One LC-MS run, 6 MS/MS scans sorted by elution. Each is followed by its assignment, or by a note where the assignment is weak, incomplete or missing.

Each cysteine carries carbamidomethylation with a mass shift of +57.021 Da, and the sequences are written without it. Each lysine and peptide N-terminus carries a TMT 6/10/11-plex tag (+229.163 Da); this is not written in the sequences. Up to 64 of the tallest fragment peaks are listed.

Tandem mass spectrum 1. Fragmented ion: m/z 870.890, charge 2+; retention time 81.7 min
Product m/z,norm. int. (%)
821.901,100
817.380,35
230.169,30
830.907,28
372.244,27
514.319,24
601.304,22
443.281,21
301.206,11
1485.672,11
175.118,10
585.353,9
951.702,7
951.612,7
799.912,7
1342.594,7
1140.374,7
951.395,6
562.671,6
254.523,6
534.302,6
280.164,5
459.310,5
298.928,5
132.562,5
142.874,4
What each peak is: 175.118 -> y1; 601.304 -> y7; 817.380 -> y9; 301.206 -> b1; 372.244 -> b2; 443.281 -> b3; 514.319 -> b4; 585.353 -> b5; 1342.594 -> y16-H3PO4; 821.901 -> precursor-H3PO4++; 230.169 -> tag ion
Peptide: AAAAAGS(ph)DSEGAGPSGR (confident, 98%)
PTMs: phosphorylation on S7
Calculated monoisotopic mass: 1739.7679 Da
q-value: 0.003

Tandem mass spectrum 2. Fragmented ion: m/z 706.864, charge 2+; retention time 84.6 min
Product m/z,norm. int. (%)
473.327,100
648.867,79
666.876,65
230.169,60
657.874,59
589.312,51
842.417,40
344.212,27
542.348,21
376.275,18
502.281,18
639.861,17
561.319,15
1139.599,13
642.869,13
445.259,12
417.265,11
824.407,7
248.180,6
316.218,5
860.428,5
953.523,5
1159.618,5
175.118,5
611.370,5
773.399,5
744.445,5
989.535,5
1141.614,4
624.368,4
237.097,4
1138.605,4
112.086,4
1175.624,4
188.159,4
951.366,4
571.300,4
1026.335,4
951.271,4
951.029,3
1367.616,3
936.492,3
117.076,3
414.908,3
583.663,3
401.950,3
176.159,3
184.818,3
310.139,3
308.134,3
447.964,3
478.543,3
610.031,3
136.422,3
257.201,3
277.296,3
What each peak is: 376.275 -> y1; 473.327 -> y2; 824.407 -> y5; 344.212 -> b1; 445.259 -> b2; 502.281 -> b3; 589.312 -> b4; 773.399 -> b6; 542.348 -> y3-H3PO4; 571.300 -> b4-H2O; 842.417 -> b7-H3PO4; 316.218 -> a1; 417.265 -> a2; 561.319 -> a4; 657.874 -> precursor-H3PO4++; 230.169 -> tag ion
Peptide: NTGSPSS(ph)PK (confident, 99%)
PTMs: phosphorylation on S7
Calculated monoisotopic mass: 1411.7114 Da
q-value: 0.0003
Organism: Chlamydomonas reinhardtii

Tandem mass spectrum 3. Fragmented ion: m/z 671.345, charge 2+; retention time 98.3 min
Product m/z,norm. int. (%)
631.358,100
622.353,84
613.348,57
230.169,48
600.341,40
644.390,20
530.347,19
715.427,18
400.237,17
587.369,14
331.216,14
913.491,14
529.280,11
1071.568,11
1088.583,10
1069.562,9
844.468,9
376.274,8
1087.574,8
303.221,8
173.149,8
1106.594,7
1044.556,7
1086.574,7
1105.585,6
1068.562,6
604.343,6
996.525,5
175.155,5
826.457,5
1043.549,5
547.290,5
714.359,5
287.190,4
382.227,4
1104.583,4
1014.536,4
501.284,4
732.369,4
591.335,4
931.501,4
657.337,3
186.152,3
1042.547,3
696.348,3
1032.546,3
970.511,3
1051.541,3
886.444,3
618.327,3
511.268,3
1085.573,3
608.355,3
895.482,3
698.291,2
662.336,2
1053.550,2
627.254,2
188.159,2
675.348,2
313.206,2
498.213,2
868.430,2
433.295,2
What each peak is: 376.274 -> y1; 433.295 -> y2; 530.347 -> y3; 587.369 -> y4; 644.390 -> y5; 715.427 -> y6; 844.468 -> y7; 331.216 -> b1; 498.213 -> b2; 627.254 -> b3; 698.291 -> b4; 826.457 -> y7-H2O; 913.491 -> y8-H3PO4; 400.237 -> b2-H3PO4; 529.280 -> b3-H3PO4; 657.337 -> b5-H3PO4; 714.359 -> b6-H3PO4; 868.430 -> b8-H3PO4; 303.221 -> a1; 622.353 -> precursor-H3PO4++; 662.336 -> precursor-H2O++; 230.169 -> tag ion
Peptide: TS(ph)EAGGPGK (confident, 98%)
PTMs: phosphorylation on S2
Calculated monoisotopic mass: 1340.6743 Da
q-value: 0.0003
Organism: Chlamydomonas reinhardtii

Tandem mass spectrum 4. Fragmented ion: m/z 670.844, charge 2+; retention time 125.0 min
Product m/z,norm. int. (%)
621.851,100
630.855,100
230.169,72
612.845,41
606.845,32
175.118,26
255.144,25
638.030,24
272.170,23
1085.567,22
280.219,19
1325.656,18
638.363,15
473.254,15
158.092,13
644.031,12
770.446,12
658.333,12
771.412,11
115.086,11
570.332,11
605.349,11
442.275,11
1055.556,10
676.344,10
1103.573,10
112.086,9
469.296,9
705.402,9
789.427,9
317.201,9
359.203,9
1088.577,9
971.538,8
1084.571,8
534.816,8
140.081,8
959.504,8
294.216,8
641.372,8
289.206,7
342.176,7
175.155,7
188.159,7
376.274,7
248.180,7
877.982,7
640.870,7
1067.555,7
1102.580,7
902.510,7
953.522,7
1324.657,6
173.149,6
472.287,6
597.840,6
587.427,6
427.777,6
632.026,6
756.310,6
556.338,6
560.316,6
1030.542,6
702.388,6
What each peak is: 175.118 -> y1; 272.170 -> y2; 359.203 -> y3; 472.287 -> y4; 770.446 -> y7; 317.201 -> b1; 756.310 -> b5; 158.092 -> y1-NH3; 255.144 -> y2-NH3; 342.176 -> y3-NH3; 473.254 -> b3-H3PO4; 658.333 -> b5-H3PO4; 771.412 -> b6-H3PO4; 971.538 -> b8-H3PO4; 289.206 -> a1; 621.851 -> precursor-H3PO4++; 112.086 -> imm. R-NH3; 230.169 -> tag ion
Peptide: SSS(ph)GQLLSPR (likely, 65%); else SS(ph)SGQLLSPR (unlikely, 35%)
Organism: Chlamydomonas reinhardtii

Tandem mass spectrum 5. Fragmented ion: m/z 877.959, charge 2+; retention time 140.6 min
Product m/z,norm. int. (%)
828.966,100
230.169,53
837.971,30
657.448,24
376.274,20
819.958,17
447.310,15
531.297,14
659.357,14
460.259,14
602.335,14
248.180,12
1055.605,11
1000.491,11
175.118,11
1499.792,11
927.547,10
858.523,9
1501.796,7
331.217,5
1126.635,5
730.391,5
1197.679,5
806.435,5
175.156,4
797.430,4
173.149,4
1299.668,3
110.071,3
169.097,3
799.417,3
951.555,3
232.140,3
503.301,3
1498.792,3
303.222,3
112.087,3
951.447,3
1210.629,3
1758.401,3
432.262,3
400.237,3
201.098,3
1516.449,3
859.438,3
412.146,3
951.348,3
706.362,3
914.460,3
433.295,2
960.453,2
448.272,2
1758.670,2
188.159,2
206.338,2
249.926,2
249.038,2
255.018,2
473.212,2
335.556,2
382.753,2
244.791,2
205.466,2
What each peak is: 376.274 -> y1; 447.310 -> y2; 657.448 -> y4; 858.523 -> y7; 331.217 -> b1; 460.259 -> b2; 531.297 -> b3; 602.335 -> b4; 659.357 -> b5; 730.391 -> b6; 927.547 -> y8-H3PO4; 1055.605 -> y10-H3PO4; 1126.635 -> y11-H3PO4; 1197.679 -> y12-H3PO4; 799.417 -> b7-H3PO4; 1000.491 -> b10-H3PO4; 1210.629 -> b12-H3PO4; 303.222 -> a1; 432.262 -> a2; 503.301 -> a3; 828.966 -> precursor-H3PO4++; 230.169 -> tag ion
Peptide: TEAAGAS(ph)GGSPLAK (probable, 90%); else TEAAGASGGS(ph)PLAK (unlikely, 10%)
PTMs: phosphorylation on S7
Calculated monoisotopic mass: 1753.9017 Da
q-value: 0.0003
Organism: Chlamydomonas reinhardtii

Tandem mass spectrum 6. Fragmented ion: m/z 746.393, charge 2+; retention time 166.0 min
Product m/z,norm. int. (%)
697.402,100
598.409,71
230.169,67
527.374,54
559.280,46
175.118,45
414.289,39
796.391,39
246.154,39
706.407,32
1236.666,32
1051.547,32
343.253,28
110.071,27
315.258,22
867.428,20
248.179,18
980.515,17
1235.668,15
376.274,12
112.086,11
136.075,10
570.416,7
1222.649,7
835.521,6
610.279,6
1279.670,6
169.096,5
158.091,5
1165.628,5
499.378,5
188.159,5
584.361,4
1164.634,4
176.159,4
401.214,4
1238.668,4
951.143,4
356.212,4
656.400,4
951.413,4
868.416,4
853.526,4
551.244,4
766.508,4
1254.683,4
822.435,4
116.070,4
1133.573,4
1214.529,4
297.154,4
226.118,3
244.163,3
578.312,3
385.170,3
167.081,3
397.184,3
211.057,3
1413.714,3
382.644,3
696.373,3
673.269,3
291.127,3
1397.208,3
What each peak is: 175.118 -> y1; 246.154 -> y2; 559.280 -> y5; 343.253 -> b1; 414.289 -> b2; 527.374 -> b3; 598.409 -> b4; 158.091 -> y1-NH3; 796.391 -> y8-H3PO4; 867.428 -> y9-H3PO4; 980.515 -> y10-H3PO4; 1051.547 -> y11-H3PO4; 835.521 -> b7-H3PO4; 315.258 -> a1; 499.378 -> a3; 570.416 -> a4; 697.402 -> precursor-H3PO4++; 169.096 -> int AP; 385.170 -> int PSEA; 112.086 -> imm. R-NH3; 230.169 -> tag ion
Peptide: LALAPAS(ph)PSEAR (confident, 98%)
PTMs: phosphorylation on S7
Calculated monoisotopic mass: 1490.7697 Da

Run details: Sampled organism(s): Chlamydomonas reinhardtii. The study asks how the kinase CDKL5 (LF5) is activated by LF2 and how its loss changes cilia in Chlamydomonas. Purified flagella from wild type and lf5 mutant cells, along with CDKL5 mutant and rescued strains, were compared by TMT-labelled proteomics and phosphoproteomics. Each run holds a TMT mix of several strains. Flagella proteins separated by SDS-PAGE, in-gel trypsin digestion, TMT 6-plex labelling, high-pH reversed-phase fractionation (8 fractions) or Fe-NTA phosphopeptide enrichment; nanoLC C18 on Q Exactive Plus or Orbitrap Fusion. Recorded for this sample: method: TMT 6-plex, Q Exactive Plus. Protease: trypsin. Fragmentation method: HCD.